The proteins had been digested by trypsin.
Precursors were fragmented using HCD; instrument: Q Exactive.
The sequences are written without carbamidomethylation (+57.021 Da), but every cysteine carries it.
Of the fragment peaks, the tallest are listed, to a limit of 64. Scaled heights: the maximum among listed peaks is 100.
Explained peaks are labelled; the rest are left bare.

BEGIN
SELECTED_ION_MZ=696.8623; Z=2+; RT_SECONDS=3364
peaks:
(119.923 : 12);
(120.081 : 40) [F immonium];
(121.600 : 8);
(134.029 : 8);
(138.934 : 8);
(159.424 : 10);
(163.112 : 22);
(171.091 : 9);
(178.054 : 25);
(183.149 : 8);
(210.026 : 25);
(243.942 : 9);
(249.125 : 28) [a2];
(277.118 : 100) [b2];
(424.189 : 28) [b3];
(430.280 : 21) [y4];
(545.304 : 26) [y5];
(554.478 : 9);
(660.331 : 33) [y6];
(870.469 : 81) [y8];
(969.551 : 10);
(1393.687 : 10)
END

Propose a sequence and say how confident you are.
FEFVPIN[+0.9840]DIAAR
How sure: 0.99
Other candidates: none found

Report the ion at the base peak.
Identity of m/z 277.118: b2 - the first 2 residues (FE), charge 1+.

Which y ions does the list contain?
y4, y5, y6 and y8.

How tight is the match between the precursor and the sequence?
Computed m/z 696.8615, giving +1.1 ppm error.

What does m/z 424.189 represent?
The signal at m/z 424.189 corresponds to b3, namely the first 3 residues (FEF), charge 1+.